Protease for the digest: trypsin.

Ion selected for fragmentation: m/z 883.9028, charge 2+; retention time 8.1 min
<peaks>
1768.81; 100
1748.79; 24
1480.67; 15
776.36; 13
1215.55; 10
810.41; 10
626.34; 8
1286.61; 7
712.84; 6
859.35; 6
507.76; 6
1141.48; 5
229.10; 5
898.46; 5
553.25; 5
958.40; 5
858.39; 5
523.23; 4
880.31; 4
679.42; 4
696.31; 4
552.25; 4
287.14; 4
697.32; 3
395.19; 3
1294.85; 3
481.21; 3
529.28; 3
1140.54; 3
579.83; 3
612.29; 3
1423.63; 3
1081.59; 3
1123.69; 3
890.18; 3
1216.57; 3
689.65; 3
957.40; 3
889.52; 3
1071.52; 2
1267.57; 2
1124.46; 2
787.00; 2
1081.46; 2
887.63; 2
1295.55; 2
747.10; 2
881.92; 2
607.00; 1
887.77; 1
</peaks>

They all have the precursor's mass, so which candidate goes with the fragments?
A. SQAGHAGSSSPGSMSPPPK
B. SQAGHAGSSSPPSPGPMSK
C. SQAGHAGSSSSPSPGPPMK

Best fit: C
b and y ions matched: 9 for A, 9 for B and 15 for C.

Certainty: very strong
Peaks accounted for: 529.28 y5 | 626.34 y6 | 810.41 y8 | 1071.52 y11 | 1215.55 y13 | 1286.61 y14 | 1480.67 y16 | 776.36 y17^2 | 287.14 b3 | 481.21 b5 | 552.25 b6 | 696.31 b8 | 957.40 b11 | 1141.48 b13 | 1295.55 b15 | 1140.54 y12-H2O | 1124.46 b13-NH3